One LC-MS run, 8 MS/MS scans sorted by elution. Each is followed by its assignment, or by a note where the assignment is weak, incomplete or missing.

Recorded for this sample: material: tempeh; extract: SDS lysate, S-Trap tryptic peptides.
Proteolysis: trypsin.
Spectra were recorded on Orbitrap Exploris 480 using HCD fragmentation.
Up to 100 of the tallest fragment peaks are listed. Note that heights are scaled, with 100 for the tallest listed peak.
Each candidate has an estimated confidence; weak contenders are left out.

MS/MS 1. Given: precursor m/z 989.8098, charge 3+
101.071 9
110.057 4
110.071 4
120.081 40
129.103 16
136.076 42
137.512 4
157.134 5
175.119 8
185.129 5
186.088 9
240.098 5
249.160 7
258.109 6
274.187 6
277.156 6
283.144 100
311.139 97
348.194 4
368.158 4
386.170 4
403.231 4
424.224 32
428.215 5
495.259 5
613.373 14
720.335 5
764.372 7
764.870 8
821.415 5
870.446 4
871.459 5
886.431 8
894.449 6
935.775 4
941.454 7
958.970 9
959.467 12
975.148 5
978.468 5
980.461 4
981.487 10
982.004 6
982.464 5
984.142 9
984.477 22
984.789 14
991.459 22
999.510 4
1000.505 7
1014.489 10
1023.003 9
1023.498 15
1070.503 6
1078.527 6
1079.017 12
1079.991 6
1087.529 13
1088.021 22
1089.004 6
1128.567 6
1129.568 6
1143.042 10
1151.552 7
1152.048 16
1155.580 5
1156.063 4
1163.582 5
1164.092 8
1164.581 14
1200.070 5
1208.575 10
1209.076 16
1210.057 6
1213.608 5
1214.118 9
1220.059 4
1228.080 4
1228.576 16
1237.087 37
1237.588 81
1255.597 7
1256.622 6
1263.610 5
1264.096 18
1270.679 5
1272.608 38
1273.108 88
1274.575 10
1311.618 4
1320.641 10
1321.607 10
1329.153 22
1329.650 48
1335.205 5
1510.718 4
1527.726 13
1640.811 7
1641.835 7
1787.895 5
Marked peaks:
a2: 283.144
b2: 311.139
y22(2+) isotope: 1273.108
y21(2+) isotope: 1237.588
y23(2+) isotope: 1329.650
imm(Y): 136.076
imm(F): 120.081
y22(2+): 1272.608
y21(2+): 1237.087
b3: 424.224
y23(2+): 1329.153
prec-NH3(3+) isotope: 984.477
y22-NH3(2+): 1264.096
b19(2+) isotope: 1152.048
y1-H2O: 129.103
y20(2+) isotope: 1209.076
y21-NH3(2+): 1228.576
y17(2+) isotope: 1023.498
y13: 1527.726
y18(2+): 1087.529
y18-NH3(2+): 1079.017
y16(2+) isotope: 959.467
b19-NH3(2+): 1143.042
y23-NH3(2+): 1320.641
y20(2+): 1208.575
y17-NH3(2+): 1014.489
y16(2+): 958.970
internal QG: 186.088
prec-NH3(3+): 984.142
imm(Q): 101.071
y17(2+): 1023.003
y23(3+): 886.431
y13(2+) isotope: 764.870
b19(2+): 1151.552
internal YL-CO: 249.160
y13(2+): 764.372
y14: 1640.811
internal YL: 277.156
internal QE: 258.109
y18-H2O(2+): 1078.527
y15(2+): 894.449
internal LA-CO: 157.134
y20-NH3(2+): 1200.070
internal LA: 185.129
y22-H2O(2+): 1263.610
b4: 495.259
internal QE-H2O: 240.098
y15: 1787.895
y13-NH3: 1510.718
y9: 980.461
internal QEQ-H2O: 368.158
internal QEQ: 386.170
internal YLA: 348.194
y21-H2O(2+): 1228.080
imm(H): 110.071
Peptide matches:
  FYLAGNQEQEFLKYQQEQGGHQS[-18.0106]QK - long shot
  FYLAGNQEQEFLKYQQE[-18.0106]QGGHQSQK - long shot
Observed mass: 2966.408 Da

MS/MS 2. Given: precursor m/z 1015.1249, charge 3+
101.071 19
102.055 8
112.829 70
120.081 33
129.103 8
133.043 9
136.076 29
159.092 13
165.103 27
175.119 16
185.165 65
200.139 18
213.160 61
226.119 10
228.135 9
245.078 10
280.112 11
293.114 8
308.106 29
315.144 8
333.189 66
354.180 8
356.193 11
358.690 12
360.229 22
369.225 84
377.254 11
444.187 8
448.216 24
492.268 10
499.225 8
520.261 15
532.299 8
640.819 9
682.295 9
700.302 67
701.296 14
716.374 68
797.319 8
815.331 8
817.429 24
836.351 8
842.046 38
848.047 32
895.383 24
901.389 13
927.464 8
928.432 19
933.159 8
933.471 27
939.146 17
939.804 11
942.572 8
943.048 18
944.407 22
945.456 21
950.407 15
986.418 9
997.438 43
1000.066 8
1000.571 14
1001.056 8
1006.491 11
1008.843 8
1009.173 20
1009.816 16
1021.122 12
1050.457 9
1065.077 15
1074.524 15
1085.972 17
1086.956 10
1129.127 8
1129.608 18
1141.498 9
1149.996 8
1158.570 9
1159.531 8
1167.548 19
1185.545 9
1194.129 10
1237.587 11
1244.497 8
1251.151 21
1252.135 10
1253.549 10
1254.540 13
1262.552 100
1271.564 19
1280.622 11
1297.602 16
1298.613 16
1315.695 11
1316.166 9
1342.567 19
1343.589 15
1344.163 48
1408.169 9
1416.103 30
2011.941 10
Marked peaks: none made
Peptide matches: no peptide assigned
Observed mass: 3042.353 Da

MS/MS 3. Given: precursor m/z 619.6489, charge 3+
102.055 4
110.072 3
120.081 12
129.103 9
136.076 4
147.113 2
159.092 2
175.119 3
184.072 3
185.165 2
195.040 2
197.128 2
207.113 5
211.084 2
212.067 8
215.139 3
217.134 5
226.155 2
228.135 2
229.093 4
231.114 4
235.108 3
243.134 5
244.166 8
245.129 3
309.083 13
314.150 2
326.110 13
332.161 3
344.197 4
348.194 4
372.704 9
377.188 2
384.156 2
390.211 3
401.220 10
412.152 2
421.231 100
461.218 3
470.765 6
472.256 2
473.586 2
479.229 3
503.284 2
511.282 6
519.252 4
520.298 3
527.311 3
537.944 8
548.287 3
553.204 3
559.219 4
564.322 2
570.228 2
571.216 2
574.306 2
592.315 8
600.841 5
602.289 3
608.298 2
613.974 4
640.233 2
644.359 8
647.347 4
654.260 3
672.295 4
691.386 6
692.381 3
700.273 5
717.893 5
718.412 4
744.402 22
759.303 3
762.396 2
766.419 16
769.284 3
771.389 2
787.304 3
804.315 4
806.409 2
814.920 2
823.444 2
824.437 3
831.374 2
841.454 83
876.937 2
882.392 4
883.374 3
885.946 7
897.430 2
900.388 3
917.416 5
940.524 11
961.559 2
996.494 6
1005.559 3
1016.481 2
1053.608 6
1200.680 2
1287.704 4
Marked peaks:
y7(2+): 421.231
y7: 841.454
y6: 744.402
y13(2+): 766.419
b3-NH3: 309.083
b3: 326.110
imm(F): 120.081
y8: 940.524
y6(2+): 372.704
y11(2+): 644.359
internal PFSFL: 592.315
b2-NH3: 212.067
y13(3+): 511.282
y9: 1053.608
internal PFSFLV: 691.386
y8(2+): 470.765
internal FS-CO: 207.113
y12(2+): 717.893
internal PF-CO: 217.134
b8: 917.416
y10(2+): 600.841
b2: 229.093
prec-NH3(3+): 613.974
y4: 519.252
y5: 647.347
imm(E): 102.055
y11: 1287.704
internal SFL: 348.194
y1: 175.119
b5-NH3: 553.204
internal FS: 235.108
b8-NH3: 900.388
internal PFSF: 479.229
b7-NH3: 787.304
internal PFS: 332.161
y9(2+): 527.311
y3: 390.211
internal PF: 245.129
b2-H2O: 211.084
b6-NH3: 640.233
y14(2+): 814.920
y10: 1200.680
y7-H2O: 823.444
internal PK: 226.155
internal VP: 197.128
internal PFS-H2O: 314.150
y14-NH3(2+): 806.409
b9: 1016.481
b5: 570.228
Peptide matches:
  NNN[-17.0265]PFSFLVPPKESQR - likely
Observed mass: 1855.925 Da

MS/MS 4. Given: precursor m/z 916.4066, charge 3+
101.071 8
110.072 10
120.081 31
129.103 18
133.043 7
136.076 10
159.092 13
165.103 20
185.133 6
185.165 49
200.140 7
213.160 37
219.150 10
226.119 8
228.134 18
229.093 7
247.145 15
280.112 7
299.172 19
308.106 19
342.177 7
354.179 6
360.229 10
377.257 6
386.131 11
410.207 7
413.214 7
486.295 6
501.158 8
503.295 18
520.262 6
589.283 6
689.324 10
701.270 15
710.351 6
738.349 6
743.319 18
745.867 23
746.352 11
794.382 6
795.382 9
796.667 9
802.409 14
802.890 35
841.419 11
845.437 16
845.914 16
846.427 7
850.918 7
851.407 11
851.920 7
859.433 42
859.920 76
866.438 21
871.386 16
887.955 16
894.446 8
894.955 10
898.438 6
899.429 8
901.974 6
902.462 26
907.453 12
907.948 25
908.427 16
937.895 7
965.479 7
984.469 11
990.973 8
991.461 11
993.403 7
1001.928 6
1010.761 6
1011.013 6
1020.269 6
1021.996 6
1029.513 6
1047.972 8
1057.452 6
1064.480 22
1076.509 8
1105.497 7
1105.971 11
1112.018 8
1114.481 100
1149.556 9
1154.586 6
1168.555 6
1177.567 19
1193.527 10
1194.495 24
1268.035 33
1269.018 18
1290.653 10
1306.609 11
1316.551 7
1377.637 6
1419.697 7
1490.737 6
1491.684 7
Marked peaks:
y20(2+): 1114.481
a2: 185.165
b2: 213.160
y22(2+): 1268.035
imm(F): 120.081
y21(2+): 1194.495
y8: 871.386
y6: 701.270
y3: 386.131
y20-NH3(2+): 1105.971
y9: 984.469
imm(H): 110.072
b3: 360.229
y21(3+): 796.667
y4: 501.158
imm(Q): 101.071
y17(2+): 937.895
imm(C(cam)): 133.043
y18-NH3(2+): 993.403
y12: 1316.551
y18(2+): 1001.928
b4: 520.262
internal PQQ: 354.179
y19-NH3(2+): 1057.452
Peptide matches:
  LVFC[+57.0215]PQQAEDDKC[+57.0215]GDIGISIDHDD - very likely
Intensity explained: 32%
Observed mass: 2746.198 Da

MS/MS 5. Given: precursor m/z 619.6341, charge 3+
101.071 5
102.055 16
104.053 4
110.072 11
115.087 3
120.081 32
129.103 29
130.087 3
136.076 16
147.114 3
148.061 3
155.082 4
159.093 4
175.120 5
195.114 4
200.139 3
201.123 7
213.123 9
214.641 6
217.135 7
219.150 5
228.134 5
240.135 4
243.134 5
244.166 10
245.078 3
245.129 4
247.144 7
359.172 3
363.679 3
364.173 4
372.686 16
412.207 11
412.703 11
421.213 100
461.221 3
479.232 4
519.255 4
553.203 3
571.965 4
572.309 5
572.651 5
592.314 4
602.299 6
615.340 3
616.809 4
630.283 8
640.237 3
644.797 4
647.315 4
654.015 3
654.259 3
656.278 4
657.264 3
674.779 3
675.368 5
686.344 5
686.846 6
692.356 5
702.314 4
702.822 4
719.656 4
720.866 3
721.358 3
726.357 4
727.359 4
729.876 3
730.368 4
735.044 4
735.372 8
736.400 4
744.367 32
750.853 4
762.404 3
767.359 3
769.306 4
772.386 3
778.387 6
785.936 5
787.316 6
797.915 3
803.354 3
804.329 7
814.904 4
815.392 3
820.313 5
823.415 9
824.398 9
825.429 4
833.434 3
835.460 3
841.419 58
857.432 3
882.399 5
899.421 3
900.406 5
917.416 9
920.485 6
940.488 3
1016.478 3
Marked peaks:
y7(2+): 421.213
y7: 841.419
y6: 744.367
imm(F): 120.081
imm(E): 102.055
y6(2+): 372.686
y7-NH3(2+): 412.703
y7-H2O(2+): 412.207
y7-H2O: 823.415
b8: 917.416
y7-NH3: 824.398
y5-NH3: 630.283
b7: 804.329
internal PF-CO: 217.135
y1: 175.120
imm(Q): 101.071
y4: 519.255
internal PP: 195.114
y6-H2O: 726.357
y14(2+): 814.904
y5: 647.315
internal PF: 245.129
internal PFSF: 479.232
y10-NH3(2+): 592.314
y6-NH3(2+): 364.173
b6: 657.264
b5-NH3: 553.203
b9: 1016.478
y6-H2O(2+): 363.679
y8: 940.488
b6-NH3: 640.237
Peptide matches:
  NNN[-17.0265]PFSFLVPPQESQR - toss-up
  N[-17.0265]NNPFSFLVPPQESQR - long shot
  NN[-17.0265]NPFSFLVPPQESQR - long shot
Observed mass: 1855.880 Da

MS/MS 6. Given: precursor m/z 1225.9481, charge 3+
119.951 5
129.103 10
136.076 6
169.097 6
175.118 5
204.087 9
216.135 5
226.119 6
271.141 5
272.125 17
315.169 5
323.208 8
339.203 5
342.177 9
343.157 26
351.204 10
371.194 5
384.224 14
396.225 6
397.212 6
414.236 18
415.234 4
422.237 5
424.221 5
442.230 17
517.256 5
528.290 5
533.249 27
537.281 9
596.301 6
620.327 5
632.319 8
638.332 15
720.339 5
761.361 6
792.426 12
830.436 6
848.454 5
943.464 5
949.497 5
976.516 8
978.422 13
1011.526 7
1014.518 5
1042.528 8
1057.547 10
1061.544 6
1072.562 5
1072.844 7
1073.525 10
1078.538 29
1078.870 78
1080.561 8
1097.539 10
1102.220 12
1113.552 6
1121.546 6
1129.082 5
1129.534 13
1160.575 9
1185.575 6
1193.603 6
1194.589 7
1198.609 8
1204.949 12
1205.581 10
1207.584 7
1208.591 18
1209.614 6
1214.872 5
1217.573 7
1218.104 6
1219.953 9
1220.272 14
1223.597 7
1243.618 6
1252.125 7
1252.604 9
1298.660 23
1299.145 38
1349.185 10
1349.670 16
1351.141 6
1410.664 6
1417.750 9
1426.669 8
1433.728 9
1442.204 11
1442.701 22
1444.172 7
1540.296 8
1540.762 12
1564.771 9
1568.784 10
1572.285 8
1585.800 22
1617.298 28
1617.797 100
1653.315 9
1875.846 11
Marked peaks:
y29(2+): 1617.797
y23(2+): 1299.145
y4: 533.249
y25(2+): 1442.701
y29-CH4SO(2+): 1585.800
a5: 414.236
b5: 442.230
b3: 272.125
y24(2+): 1349.670
internal PGPVWT: 638.332
prec-NH3(3+): 1220.272
internal PASK: 384.224
y8: 978.422
y27(2+): 1540.762
b9: 792.426
y16: 1875.846
internal PGPV: 351.204
internal PGPVW: 537.281
y30(2+): 1653.315
prec-H2O(3+): 1219.953
b14: 1417.750
b30(2+): 1572.285
y5: 632.319
b20-NH3(2+): 976.516
internal APG: 226.119
b7: 596.301
y6: 761.361
b11-H2O: 1061.544
y1: 175.118
internal PIQ: 339.203
b4: 371.194
b5-H2O: 424.221
Peptide matches:
  VN[+0.9840]GVAPGPVWTPIQPASKPAEMIQN[+0.9840]LGC[+57.0215]EVPM[+15.9949]NR - toss-up
  VN[+0.9840]GVAPGPVWTPIQPASKPAEMIQ[+0.9840]NLGC[+57.0215]EVPM[+15.9949]NR - long shot
  VN[+0.9840]GVAPGPVWTPIQ[+0.9840]PASKPAEMIQNLGC[+57.0215]EVPM[+15.9949]NR - long shot
Observed mass: 3674.822 Da

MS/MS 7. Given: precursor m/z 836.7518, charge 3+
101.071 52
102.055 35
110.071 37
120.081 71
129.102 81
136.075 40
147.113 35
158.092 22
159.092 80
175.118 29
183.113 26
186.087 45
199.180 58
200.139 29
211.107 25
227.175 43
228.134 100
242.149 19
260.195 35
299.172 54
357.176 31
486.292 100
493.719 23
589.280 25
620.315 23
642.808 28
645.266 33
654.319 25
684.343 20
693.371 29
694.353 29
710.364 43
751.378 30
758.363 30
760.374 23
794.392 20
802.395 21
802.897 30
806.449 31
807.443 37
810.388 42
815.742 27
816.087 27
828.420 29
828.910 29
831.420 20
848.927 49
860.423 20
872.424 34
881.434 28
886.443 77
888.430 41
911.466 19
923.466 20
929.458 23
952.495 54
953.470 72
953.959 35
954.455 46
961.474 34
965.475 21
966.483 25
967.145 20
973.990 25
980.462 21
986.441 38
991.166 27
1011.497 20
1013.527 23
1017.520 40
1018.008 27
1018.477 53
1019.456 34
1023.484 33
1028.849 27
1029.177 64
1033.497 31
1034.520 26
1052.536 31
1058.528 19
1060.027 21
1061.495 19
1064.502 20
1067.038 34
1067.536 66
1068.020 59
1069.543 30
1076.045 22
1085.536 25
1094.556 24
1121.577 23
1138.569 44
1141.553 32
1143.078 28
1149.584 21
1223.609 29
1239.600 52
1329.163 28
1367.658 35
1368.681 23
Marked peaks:
imm(F): 120.081
y20(2+): 1068.020
a2: 199.180
y19(2+): 1018.477
y18(2+) isotope: 954.455
b2: 227.175
y15(2+): 810.388
b16(2+): 888.430
imm(Y): 136.075
imm(H): 110.071
imm(E): 102.055
y18(2+): 953.959
y21(2+): 1141.553
y1: 175.118
y10: 1034.520
y6: 620.315
y1-NH3: 158.092
y8-NH3: 831.420
Peptide matches:
  LLFVEMGVGYDLHGQ[+0.9840]DITAAAMR - likely
Observed mass: 2507.234 Da

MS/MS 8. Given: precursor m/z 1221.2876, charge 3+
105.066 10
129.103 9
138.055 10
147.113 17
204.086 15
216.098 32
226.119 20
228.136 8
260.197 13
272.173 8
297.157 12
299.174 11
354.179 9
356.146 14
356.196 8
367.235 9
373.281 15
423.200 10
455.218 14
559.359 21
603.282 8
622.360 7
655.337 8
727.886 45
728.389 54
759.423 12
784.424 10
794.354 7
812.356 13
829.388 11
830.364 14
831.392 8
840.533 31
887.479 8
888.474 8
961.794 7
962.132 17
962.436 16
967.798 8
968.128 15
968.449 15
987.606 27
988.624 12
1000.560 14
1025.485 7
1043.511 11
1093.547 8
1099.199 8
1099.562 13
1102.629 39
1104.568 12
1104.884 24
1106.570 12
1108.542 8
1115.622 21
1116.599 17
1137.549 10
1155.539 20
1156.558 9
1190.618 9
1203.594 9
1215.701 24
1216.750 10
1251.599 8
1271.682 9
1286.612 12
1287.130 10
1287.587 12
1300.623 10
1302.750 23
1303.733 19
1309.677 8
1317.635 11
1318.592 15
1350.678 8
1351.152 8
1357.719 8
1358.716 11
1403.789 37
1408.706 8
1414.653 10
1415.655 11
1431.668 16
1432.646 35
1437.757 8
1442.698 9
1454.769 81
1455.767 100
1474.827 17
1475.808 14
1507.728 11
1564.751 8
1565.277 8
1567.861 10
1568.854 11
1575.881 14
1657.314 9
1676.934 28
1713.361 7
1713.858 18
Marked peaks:
y9: 1102.629
y12: 1403.789
b13: 1432.646
internal AGS: 216.098
y7: 840.533
y15: 1676.934
y8: 987.606
y10: 1215.701
y11: 1302.750
y4: 559.359
y21(2+): 1115.622
b11: 1155.539
y13: 1474.827
y1: 147.113
b12: 1318.592
y3: 373.281
y14: 1575.881
b8: 830.364
y2: 260.197
b8-H2O: 812.356
internal PQA: 297.157
internal IGQ: 299.174
y1-H2O: 129.103
internal PQAG: 354.179
internal PDIYN: 603.282
b3: 356.196
Peptide matches:
  QNIGQN[+0.9840]SSPDIYNPQAGSITTATSLDFPALWLLK - toss-up
  Q[+0.9840]NIGQNSSPDIYNPQAGSITTATSLDFPALWLLK - long shot
  QNIGQ[+0.9840]NSSPDIYNPQAGSITTATSLDFPALWLLK - long shot
  QN[+0.9840]IGQNSSPDIYNPQAGSITTATSLDFPALWLLK - long shot
Observed mass: 3660.841 Da